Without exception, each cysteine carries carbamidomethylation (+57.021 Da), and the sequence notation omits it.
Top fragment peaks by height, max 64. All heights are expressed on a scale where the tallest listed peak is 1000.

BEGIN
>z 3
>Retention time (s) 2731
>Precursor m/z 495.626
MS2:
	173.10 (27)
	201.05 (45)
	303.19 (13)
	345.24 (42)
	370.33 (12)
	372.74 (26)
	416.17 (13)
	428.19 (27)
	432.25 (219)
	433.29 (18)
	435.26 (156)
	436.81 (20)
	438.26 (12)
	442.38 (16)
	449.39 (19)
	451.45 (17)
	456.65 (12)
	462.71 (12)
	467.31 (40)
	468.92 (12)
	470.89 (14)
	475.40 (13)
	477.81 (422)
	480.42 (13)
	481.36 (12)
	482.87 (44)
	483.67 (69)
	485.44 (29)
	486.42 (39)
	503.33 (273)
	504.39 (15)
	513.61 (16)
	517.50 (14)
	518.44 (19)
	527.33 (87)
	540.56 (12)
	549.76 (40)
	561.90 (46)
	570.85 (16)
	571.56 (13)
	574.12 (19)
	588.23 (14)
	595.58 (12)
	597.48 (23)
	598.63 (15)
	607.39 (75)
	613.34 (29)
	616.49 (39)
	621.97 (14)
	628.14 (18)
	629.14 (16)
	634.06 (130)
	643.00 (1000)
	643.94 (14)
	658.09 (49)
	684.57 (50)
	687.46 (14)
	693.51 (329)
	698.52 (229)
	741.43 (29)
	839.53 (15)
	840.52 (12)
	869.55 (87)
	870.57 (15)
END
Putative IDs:
1. VTADLIQKIASAVR, secure
Mods: none | Monoisotopic mass: 1483.8722 Da | Explained intensity: 67% | Bond coverage: 10 of 13 | Source protein: 2-oxoglutarate dehydrogenase E1 component (odhA, P23129) | Protein positions: 67-80 | Species: Bacillus subtilis | Measured neutral mass: 1483.856 Da
Fragment assignments:
mz,ion
345.24,y(3)
432.25,y(4)
503.33,y(5)
616.49,y(6)
372.74,y(7) 2+
436.81,y(8) 2+
549.76,y(10) 2+
607.39,y(11) 2+
643.00,y(12) 2+
693.51,y(13) 2+
201.05,b(2)
613.34,b(6)
741.43,b(7)
869.55,b(8)
435.26,b(8) 2+
527.33,b(10) 2+
634.06,y(12)-H2O 2+
684.57,y(13)-H2O 2+
482.87,b(9)-H2O 2+
561.90,b(11)-H2O 2+
597.48,b(12)-H2O 2+
433.29,y(4) 13C
504.39,y(5) 13C
870.57,b(8) 13C

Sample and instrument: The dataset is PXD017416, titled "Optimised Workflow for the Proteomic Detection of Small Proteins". Species of origin: Bacillus subtilis subsp. subtilis str. 168. Sample details: strain: 168 trp+; material: cells (intracellular proteins); extract: Arg-C digest; method: LTQ Orbitrap Elite, CID. The spectra were recorded with CID fragmentation. Fragment m/z values are accurate only to about 0.5.